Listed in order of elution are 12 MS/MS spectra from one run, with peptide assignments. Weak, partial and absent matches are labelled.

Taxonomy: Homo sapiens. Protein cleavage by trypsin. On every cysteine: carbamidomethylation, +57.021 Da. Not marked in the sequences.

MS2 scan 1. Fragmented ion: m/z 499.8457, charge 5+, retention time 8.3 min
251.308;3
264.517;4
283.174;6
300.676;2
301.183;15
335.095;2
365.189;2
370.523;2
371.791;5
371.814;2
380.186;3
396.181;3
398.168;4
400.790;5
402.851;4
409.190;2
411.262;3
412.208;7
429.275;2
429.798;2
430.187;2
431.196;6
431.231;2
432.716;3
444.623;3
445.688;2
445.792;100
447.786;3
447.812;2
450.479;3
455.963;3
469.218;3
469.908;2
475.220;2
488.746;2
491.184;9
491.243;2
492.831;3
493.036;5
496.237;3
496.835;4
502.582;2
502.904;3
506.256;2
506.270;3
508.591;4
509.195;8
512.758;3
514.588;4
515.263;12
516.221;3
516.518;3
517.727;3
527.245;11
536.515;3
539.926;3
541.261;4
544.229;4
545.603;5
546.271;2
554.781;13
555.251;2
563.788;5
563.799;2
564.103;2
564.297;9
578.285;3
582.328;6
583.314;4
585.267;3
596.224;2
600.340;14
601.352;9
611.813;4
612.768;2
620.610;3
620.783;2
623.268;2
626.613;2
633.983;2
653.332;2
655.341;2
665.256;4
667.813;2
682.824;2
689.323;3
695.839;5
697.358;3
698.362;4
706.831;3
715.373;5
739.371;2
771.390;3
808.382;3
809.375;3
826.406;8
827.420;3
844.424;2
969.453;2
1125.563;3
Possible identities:
#1 EDGNKPGKEDGNKPGKEDGNKPGK (fairly high)
Intensity explained: 26%; Order taken from the database: E1-K5, P6-K8, E9-K13, G15-K16, G19-N20, P22-K24
Peak annotations:
y3-H2O 283.174
y6++ 300.676
y3 301.183
y4 429.275
internal-GKED 430.187
b9-H2O++ 469.218
parent-H2O^5 496.237
y10-H2O++ 506.270
y10++ 515.263
internal-PGKED 527.245
b5 544.229
y11-H2O++ 554.781
b11-H2O++ 555.251
y11++ 563.799
y6-NH3 583.314
y6 600.340
b12-NH3++ 612.768
b6-H2O 623.268
y7-H2O 697.358
y7 715.373
b8-H2O 808.382
b8-NH3 809.375
b8 826.406
y8 844.424

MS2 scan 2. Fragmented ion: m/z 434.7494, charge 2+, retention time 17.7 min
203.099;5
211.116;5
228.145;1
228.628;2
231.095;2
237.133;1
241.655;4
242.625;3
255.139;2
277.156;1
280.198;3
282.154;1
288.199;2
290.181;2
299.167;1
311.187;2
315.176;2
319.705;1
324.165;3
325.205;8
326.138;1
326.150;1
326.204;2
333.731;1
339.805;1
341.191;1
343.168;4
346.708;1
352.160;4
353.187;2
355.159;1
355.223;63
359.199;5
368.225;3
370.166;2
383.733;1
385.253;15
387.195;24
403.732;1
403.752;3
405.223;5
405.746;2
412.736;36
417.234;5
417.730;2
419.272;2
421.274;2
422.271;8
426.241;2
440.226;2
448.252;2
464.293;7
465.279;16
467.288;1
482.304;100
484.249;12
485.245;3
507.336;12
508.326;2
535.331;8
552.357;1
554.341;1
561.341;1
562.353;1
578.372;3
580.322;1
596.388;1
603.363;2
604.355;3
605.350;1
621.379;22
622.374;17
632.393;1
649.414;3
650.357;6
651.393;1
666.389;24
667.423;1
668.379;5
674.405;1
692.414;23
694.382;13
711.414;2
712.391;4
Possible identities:
#1 (+42.01)-TRSPPLR (low)
#2 (+42.01)-TSRPPLR (very low)
Peak annotations (top candidate):
y4++ 241.655
b4++ 242.625
b2-H2O 282.154
y2 288.199
internal-RSP 341.191
a3 359.199
y3-NH3 368.225
b3-NH3 370.166
y3 385.253
b3 387.195
parent-NH3++ 426.241
y4-H2O 464.293
y4-NH3 465.279
y4 482.304
b4 484.249
a6 666.389
b6 694.382

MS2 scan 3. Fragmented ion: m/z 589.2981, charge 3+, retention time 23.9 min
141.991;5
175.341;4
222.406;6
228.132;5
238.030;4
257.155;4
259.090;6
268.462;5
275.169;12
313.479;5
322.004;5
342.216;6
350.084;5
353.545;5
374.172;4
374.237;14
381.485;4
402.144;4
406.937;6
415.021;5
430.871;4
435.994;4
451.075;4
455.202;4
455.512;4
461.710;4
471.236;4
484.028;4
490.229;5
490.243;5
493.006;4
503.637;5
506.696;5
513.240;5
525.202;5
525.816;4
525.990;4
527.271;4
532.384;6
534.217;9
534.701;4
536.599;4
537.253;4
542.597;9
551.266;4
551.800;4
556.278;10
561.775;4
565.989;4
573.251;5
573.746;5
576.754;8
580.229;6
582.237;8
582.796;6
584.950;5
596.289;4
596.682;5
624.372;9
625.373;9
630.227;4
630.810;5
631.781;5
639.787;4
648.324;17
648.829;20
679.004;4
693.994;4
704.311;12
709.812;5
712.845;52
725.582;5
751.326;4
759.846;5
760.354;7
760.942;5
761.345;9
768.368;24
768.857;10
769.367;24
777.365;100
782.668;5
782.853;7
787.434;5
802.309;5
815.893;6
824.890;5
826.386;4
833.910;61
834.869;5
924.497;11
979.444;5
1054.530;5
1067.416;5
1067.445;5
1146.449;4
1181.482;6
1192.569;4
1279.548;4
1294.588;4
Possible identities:
#1 VLEENQEHYHIVQK (high)
Intensity explained: 48%; Order taken from the database: N5-Q6, Q13-K14
Peak annotations:
internal-VQ 228.132
internal-EE 259.090
y2 275.169
y3 374.237
b4 471.236
b8++ 490.229
y8++ 527.271
internal-HYHI 551.266
y9-NH3++ 582.796
y5 624.372
b10-NH3++ 631.781
y10++ 648.324
y10++ iso1 648.829
y11++ 712.845
y12-H2O++ 768.368
y12-NH3++ 768.857
y12++ 777.365
y6 787.434
y13-H2O++ 824.890
y13++ 833.910
y7 924.497
b8 979.444
b10 1279.548

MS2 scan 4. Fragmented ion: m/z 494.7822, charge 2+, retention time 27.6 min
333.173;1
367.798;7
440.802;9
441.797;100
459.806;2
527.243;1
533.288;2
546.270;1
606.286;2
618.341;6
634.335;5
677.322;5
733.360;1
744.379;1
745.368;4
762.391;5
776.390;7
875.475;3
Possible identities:
#1 ILQTSIDAK (fairly high)
Intensity explained: 14%; Order taken from the database: S5-I6, D7-K9
Peak annotations:
y3 333.173
y5 533.288
y6 634.335
y7-H2O 744.379
y7-NH3 745.368
y7 762.391
y8 875.475

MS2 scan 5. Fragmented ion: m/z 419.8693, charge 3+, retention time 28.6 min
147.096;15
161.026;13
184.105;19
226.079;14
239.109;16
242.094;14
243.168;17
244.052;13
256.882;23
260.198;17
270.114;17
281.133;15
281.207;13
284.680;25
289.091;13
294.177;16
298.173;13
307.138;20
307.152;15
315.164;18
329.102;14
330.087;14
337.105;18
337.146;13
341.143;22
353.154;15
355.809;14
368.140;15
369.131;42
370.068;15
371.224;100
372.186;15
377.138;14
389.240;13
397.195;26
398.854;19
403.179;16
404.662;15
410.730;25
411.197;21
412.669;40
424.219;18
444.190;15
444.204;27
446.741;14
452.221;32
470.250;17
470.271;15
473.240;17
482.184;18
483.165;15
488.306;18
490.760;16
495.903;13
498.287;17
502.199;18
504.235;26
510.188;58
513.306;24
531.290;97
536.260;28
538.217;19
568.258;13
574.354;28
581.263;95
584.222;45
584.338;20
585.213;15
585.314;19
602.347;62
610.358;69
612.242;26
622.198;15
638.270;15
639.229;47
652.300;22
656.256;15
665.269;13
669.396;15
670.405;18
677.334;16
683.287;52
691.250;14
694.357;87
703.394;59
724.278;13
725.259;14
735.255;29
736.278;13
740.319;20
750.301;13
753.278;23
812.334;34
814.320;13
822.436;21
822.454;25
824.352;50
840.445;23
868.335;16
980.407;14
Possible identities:
#1 WCAHTNVELK (high)
Intensity explained: 20%; Order taken from the database: C2-A3, L9-K10
Peak annotations:
y2-NH3 243.168
y2 260.198
b2-H2O 329.102
y3-H2O 371.224
b6-NH3++ 377.138
y3 389.240
y4 488.306
y9++ 536.260
y5-H2O 584.338
y5-NH3 585.314
y5 602.347
b5 656.256
y6 703.394
b6-NH3 753.278
y7-H2O 822.454
y7 840.445
b8-H2O 980.407

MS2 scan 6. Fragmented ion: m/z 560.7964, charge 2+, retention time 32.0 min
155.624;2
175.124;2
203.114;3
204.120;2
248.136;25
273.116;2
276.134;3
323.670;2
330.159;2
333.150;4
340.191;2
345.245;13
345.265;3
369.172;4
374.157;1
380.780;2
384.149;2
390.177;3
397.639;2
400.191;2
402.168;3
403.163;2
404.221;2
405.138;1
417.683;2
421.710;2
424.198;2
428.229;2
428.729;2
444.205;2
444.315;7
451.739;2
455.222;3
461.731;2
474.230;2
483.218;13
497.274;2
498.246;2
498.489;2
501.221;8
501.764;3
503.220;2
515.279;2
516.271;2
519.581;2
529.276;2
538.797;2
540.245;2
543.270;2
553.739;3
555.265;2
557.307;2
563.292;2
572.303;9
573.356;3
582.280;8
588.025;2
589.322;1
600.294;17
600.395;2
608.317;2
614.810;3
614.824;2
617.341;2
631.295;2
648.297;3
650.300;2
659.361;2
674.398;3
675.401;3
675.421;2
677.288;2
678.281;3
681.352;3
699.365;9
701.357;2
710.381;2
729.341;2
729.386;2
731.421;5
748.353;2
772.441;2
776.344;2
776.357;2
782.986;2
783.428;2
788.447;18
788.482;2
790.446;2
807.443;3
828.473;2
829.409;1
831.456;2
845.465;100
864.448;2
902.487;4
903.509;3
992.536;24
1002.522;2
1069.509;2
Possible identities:
#1 AFGGGTEVVVKG (fairly high)
Intensity explained: 38%; Order taken from the database: A1-F2, T6-G12
Peak annotations:
a3 248.136
internal-GGGT 273.116
b3 276.134
b4 333.150
b5 390.177
y10++ 451.739
y11-H2O++ 516.271
y7 731.421
y8 788.447
y9 845.465
y10 902.487

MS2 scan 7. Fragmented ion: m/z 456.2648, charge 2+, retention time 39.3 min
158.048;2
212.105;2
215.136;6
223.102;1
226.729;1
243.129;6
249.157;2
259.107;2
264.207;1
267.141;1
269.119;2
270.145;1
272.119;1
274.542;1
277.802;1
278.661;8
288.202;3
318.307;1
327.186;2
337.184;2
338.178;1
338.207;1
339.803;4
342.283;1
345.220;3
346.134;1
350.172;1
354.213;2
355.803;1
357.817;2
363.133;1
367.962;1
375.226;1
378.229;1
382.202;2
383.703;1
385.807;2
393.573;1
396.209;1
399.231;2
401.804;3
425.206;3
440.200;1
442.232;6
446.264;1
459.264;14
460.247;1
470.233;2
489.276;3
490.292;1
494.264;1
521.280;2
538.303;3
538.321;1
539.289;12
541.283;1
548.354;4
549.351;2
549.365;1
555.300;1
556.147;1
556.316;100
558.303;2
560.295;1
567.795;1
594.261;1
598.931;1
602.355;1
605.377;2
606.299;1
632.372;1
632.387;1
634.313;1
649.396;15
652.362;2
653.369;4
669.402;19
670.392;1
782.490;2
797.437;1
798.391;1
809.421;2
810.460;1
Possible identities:
#1 ELLPNGLR (high)
Intensity explained: 60%; Order taken from the database: L7-R8
Peak annotations:
a2 215.136
b2 243.129
y5-NH3++ 270.145
y5++ 278.661
y2 288.202
b3-H2O 338.207
y3 345.220
y4-NH3 442.232
y4 459.264
y5-NH3 539.289
y5 556.316
y6-NH3 652.362
y6 669.402
y7 782.490

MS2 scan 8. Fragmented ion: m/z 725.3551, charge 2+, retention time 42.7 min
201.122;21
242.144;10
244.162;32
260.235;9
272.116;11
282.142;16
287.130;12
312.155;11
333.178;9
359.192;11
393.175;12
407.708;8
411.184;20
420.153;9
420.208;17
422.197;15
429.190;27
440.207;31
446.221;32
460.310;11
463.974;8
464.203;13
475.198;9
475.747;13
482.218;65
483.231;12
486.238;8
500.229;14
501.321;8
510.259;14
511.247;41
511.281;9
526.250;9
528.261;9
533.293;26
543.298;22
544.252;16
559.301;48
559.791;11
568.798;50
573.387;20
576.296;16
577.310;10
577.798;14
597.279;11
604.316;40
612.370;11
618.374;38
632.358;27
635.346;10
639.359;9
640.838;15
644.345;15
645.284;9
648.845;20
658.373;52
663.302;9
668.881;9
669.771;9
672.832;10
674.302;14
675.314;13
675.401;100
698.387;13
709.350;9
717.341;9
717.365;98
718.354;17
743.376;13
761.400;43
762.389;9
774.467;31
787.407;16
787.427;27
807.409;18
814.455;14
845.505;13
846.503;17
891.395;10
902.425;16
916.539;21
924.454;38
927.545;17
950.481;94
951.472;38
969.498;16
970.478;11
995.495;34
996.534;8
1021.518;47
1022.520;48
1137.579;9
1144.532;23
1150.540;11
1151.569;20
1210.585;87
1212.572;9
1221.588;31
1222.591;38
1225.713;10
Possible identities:
#1 EVAEAYEVLSDPK (high)
Intensity explained: 31%; Order taken from the database: E1-V2, P12-K13
Peak annotations:
a2 201.122
y2 244.162
b3-H2O 282.142
y3 359.192
b4-H2O 411.184
b4 429.190
y4 446.221
y8++ 475.747
b5-H2O 482.218
b5 500.229
y5 559.301
b6-H2O 645.284
y6 658.373
b6 663.302
y7 787.427
b8 891.395
y8 950.481
y9 1021.518
y9 iso1 1022.520
y10 1150.540
y11 1221.588
y11 iso1 1222.591

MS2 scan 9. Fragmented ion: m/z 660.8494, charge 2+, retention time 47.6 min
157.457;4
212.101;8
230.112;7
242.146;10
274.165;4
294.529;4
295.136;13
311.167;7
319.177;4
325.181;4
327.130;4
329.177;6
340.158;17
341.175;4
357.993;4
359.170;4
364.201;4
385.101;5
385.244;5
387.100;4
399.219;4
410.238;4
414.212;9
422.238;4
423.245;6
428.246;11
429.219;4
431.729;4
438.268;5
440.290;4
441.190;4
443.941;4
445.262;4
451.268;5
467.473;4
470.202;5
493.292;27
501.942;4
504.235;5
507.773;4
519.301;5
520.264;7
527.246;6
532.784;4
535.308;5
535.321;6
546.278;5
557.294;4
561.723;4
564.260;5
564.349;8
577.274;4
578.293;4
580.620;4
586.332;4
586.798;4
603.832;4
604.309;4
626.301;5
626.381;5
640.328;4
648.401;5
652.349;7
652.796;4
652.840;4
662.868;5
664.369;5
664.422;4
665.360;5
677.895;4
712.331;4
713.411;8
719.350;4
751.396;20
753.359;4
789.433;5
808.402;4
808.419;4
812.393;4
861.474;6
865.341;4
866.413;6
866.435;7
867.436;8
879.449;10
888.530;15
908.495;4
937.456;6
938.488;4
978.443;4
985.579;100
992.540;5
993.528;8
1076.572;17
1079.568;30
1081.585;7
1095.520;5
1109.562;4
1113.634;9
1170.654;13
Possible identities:
#1 LQSLQSELQFK (fairly high)
Intensity explained: 16%; Order taken from the database: Q9-K11
Peak annotations:
b2 242.146
b3-H2O 311.167
b3 329.177
y3 422.238
y4 535.321
y10++ 604.309
b6-NH3 640.328
parent-NH3++ 652.349
y5 664.369
y6 751.396
y7 879.449
y8 992.540
y9 1079.568
Probably mixed in: IMNTFSVVPSPK (2+, m/z 660.35): b3 359.170, y4 428.246, y6 626.381, y7 713.411

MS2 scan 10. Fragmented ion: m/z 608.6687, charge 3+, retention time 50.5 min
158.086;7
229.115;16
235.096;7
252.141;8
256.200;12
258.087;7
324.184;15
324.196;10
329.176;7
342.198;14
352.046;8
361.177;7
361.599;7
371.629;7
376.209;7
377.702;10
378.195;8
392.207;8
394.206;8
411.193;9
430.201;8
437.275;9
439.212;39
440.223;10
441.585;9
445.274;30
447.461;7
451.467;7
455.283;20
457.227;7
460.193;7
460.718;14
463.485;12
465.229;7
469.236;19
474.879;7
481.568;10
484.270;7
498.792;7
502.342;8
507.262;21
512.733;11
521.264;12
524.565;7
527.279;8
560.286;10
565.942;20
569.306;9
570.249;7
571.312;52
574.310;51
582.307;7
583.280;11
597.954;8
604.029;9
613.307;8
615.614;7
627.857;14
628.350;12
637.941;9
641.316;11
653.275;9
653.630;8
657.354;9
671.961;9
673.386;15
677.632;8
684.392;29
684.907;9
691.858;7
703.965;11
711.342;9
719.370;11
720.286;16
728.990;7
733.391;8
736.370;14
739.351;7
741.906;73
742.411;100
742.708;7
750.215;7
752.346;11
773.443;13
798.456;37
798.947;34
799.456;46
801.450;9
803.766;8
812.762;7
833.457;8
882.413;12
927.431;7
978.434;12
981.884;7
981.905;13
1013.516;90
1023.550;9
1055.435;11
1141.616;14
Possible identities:
#1 EVIDLLKPDQVEGIQK (high)
Intensity explained: 47%; Order taken from the database: E1-V2, P8-D9, G13-K16
Peak annotations:
b2 229.115
b3-H2O 324.196
b3 342.198
b4-H2O 439.212
y4 445.274
internal-IDLL 455.283
b4 457.227
internal-KPDQ 469.236
y9++ 507.262
y10++ 571.312
y5 574.310
y11++ 627.857
y6 673.386
y12++ 684.392
y13-NH3++ 733.391
y13++ 741.906
y13++ iso1 742.411
y14++ 798.456
y7 801.450
y9 1013.516
b9 1023.550
y10 1141.616

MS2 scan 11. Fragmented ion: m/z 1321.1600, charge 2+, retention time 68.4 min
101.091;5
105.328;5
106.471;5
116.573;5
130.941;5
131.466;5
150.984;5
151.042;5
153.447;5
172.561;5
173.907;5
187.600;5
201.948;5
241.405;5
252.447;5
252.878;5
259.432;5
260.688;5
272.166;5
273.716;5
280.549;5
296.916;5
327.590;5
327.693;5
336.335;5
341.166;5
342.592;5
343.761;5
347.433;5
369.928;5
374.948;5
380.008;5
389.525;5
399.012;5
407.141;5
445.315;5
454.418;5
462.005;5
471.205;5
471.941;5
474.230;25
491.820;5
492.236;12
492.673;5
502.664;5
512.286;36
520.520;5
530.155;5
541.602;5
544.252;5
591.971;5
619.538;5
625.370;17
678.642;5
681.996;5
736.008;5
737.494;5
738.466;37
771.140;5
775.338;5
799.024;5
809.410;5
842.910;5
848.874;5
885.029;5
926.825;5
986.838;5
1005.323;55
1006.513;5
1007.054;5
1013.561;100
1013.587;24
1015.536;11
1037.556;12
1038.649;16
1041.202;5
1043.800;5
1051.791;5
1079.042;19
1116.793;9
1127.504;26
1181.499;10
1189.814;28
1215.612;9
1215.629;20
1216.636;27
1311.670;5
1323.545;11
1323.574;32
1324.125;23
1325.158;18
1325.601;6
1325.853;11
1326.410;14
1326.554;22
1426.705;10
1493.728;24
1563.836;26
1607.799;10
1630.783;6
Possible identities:
#1 NLGQVLLHCLYDSDPPTLLETSR (fairly high)
Intensity explained: 27%; Order taken from the database: N1-V5, L7-L10, S13-D14, P15-L19, E20-R23
Peak annotations:
y4-H2O 474.230
y4 492.236
b5 512.286
b6 625.370
y9 1013.561
y11 1215.629
y11 iso1 1216.636
b11 1311.670
b12 1426.705
y13 1493.728

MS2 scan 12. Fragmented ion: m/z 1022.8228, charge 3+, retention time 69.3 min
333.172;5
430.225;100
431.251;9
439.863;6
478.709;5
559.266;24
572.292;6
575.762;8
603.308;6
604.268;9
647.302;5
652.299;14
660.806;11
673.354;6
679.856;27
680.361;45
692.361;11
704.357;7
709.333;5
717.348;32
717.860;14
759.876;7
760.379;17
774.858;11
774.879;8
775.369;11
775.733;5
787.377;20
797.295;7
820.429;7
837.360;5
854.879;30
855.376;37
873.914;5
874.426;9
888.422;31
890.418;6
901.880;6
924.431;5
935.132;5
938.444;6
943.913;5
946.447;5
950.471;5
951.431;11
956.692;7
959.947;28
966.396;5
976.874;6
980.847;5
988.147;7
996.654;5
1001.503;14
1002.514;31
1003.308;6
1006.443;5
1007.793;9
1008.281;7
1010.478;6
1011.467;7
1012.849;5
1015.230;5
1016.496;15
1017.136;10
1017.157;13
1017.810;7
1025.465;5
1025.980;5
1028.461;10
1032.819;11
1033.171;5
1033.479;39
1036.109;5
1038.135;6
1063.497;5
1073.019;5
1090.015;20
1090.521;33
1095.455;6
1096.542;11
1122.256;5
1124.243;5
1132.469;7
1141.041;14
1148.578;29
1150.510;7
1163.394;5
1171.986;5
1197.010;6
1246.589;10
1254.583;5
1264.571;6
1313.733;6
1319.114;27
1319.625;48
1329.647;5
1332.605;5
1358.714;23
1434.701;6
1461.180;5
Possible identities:
#1 QHNGNLEEIDGLLDCPIFLTDLEPGEK (high)
Intensity explained: 61%; Order taken from the database: Q1-E8, P16-I17, D21-L22, G25-K27
Peak annotations:
y3 333.172
y4 430.225
y5 559.266
b10++ 575.762
b11++ 604.268
b12-NH3++ 652.299
b12++ 660.806
y12++ 679.856
y12++ iso1 680.361
b13++ 717.348
y13++ 759.876
b14++ 774.858
y7 787.377
b15++ 854.879
b15++ iso1 855.376
y15++ 873.914
y8 888.422
y17-NH3++ 950.471
b17-NH3++ 951.431
b17++ 959.947
y9 1001.503
y18++ 1016.496
parent-NH3+++ 1017.157
b18++ 1033.479
y19++ 1073.019
b19++ 1090.015
b19++ iso1 1090.521
b10-H2O 1132.469
y10 1148.578
b10 1150.510
b22++ 1254.583
b23++ 1319.114
b23++ iso1 1319.625
y12 1358.714
y26-NH3++ 1461.180